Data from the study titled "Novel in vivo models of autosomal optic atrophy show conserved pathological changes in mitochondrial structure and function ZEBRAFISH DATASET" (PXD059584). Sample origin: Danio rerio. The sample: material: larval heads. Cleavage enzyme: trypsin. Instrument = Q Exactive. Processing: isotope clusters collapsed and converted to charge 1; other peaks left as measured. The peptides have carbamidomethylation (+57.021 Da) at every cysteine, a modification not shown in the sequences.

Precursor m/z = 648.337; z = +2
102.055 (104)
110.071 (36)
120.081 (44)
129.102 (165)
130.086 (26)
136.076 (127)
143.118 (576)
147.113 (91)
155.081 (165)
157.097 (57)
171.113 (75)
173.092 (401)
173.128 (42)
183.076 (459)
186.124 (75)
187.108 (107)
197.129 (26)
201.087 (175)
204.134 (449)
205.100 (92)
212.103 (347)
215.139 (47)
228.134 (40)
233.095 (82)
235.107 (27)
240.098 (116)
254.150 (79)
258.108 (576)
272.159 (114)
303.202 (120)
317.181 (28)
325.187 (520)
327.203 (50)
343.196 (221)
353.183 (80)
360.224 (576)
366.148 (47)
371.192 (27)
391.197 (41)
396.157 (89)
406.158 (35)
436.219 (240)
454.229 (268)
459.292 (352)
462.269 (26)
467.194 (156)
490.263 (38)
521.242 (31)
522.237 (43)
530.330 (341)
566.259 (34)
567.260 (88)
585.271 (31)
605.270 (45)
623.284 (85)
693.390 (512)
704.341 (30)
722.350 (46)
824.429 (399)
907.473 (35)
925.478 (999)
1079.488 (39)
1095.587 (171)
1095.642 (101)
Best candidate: EAGITMYAVGVGK
Chance of being right: 99%
Modifications: none
Monoisotopic mass: 1294.6591 Da
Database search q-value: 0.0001
Source protein: Matrilin-4 isoform X1 (matn4, A0AC58JRA4)
Residues: 841-853
Precursor neutral mass: 1294.659 Da
Peak annotations: 147.113 = y1, 204.134 = y2, 303.202 = y3, 360.224 = y4, 459.292 = y5, 530.330 = y6, 693.390 = y7, 824.429 = y8, 925.478 = y9, 1095.587 = y11, 201.087 = b2, 258.108 = b3, 371.192 = b4, 129.102 = y1-H2O, 130.086 = y1-NH3, 186.124 = y2-H2O, 187.108 = y2-NH3, 343.196 = y4-NH3, 907.473 = y9-H2O, 183.076 = b2-H2O, 240.098 = b3-H2O, 353.183 = b4-H2O, 454.229 = b5-H2O, 585.271 = b6-H2O, 102.055 = a1, 173.092 = a2, 143.118 = internal GI-CO, 157.097 = internal VG, 171.113 = internal GI, 197.129 = internal IT-H2O, 205.100 = internal TM-CO, 215.139 = internal IT, 228.134 = internal AVG, 233.095 = internal TM, 235.107 = internal YA, 254.150 = internal GIT-H2O, 272.159 = internal GIT, 327.203 = internal AVGV, 366.148 = internal MYA, 391.197 = internal YAVG, 396.157 = internal TMY, 467.194 = internal TMYA, 136.076 = Imm-Y